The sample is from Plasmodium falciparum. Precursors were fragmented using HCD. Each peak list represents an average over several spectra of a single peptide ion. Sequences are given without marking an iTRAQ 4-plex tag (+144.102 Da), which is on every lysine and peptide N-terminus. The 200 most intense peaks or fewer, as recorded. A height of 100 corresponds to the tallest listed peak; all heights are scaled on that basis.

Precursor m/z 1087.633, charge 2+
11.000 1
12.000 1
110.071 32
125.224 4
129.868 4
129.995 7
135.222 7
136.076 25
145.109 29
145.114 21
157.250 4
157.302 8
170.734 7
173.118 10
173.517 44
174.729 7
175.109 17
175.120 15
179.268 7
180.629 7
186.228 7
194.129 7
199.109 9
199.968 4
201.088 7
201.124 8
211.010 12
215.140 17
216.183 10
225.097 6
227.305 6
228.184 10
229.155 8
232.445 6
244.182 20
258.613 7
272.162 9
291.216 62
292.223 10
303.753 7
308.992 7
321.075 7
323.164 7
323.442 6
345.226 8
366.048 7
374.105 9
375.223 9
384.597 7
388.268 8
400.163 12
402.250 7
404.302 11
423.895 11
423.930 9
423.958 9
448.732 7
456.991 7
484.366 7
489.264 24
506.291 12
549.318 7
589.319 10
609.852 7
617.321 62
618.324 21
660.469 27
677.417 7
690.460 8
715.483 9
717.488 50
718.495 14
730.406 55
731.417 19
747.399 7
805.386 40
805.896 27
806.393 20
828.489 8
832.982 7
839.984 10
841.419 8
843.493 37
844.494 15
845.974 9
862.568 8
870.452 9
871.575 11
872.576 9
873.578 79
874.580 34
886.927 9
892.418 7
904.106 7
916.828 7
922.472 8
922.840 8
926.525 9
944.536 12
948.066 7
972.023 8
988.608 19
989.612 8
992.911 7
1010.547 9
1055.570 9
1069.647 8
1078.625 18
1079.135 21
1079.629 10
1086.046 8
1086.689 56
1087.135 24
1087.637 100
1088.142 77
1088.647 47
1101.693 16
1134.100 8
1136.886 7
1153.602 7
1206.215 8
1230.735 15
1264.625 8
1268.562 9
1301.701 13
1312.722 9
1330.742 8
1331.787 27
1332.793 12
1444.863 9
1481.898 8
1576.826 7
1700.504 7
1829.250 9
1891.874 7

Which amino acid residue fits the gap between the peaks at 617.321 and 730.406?
The step is 113.085; leucine or isoleucine (L/I) has residue mass 113.084 and matches it.

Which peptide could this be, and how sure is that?
* VMNQLLTEIDGVGPKK [99%]

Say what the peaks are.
{"145.109": "tag ion", "215.140": "int LT", "216.183": "a1+", "244.182": "b1+", "291.216": "y1+", "292.223": "y1+ isotope", "375.223": "b2+", "489.264": "b3+", "589.319": "a4+", "617.321": "b4+", "618.324": "b4+ isotope", "660.469": "y3+", "717.488": "y4+", "718.495": "y4+ isotope", "730.406": "b5+", "731.417": "b5+ isotope", "843.493": "b6+", "844.494": "b6+ isotope", "873.578": "y6+", "874.580": "y6+ isotope", "926.525": "b7-H2O+", "944.536": "b7+", "988.608": "y7+", "989.612": "y7+ isotope", "1055.570": "b8-H2O+", "1078.625": "precursor-H2O++", "1079.135": "precursor-H2O++ isotope", "1079.629": "precursor-H2O++ 2nd isotope", "1087.637": "precursor++", "1088.142": "precursor++ isotope", "1088.647": "precursor++ 2nd isotope", "1101.693": "y8+", "1230.735": "y9+", "1301.701": "b10+", "1331.787": "y10+", "1332.793": "y10+ isotope", "1444.863": "y11+"}

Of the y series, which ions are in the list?
y1, y3, y4, y6, y7, y8, y9, y10 and y11.

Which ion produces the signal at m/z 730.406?
For m/z 730.406, the assignment is b5+: the first 5 residues (VMNQL), charge 1+.

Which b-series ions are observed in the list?
b1, b2, b3, b4, b5, b6, b7 and b10.